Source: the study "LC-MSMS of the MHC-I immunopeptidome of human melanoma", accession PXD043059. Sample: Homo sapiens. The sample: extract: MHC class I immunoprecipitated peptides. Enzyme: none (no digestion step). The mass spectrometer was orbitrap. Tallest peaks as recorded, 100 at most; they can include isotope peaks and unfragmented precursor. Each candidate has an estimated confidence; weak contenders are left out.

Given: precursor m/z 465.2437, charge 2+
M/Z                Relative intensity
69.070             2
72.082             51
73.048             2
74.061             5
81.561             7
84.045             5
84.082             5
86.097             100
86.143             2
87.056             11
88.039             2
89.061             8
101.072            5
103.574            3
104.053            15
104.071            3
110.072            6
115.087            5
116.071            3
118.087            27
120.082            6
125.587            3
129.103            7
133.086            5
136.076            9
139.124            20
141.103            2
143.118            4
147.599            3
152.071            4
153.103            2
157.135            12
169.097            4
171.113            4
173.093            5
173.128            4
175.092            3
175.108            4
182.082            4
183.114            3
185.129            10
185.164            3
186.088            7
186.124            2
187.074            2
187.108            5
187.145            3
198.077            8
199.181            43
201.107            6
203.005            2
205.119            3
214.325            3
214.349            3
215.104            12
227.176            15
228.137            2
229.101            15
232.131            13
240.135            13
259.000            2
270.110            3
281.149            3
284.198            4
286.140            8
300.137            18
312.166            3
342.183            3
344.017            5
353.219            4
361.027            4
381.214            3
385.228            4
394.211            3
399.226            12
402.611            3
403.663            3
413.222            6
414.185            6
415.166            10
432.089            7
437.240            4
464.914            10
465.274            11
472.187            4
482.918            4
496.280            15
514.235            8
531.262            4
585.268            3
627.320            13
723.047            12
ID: LLGDPMANV
Confidence in the match: 99%
Formula: C40H68N10O13S
Monoisotopic mass: 928.4688 Da
Explained intensity: 57%
Backbone bonds with an ion: 7 of 8
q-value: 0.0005
From protein: Protein YIF1A (YIF1A, O95070)
Location: 54-62
Taxon: Homo sapiens
Observed mass: 928.473 Da
Order taken from the database: none
Ions assigned: 72.082 = imm V; 86.097 = imm L/I; 87.056 = imm N; 88.039 = imm D; 104.053 = imm M; 118.087 = y1; 143.118 = int LG-28; 171.113 = int LG; 186.088 = int AN; 199.181 = a2; 201.107 = int PM-28; 215.104 = y2-17; 227.176 = b2; 229.101 = int PM; 232.131 = y2; 270.110 = int GDP; 284.198 = b3; 286.140 = y3-17; 300.137 = int PMA; 381.214 = b4-18; 399.226 = b4; 414.185 = int PMAN; 415.166 = int DPMA; 496.280 = b5; 514.235 = y5-17; 531.262 = y5; 627.320 = b6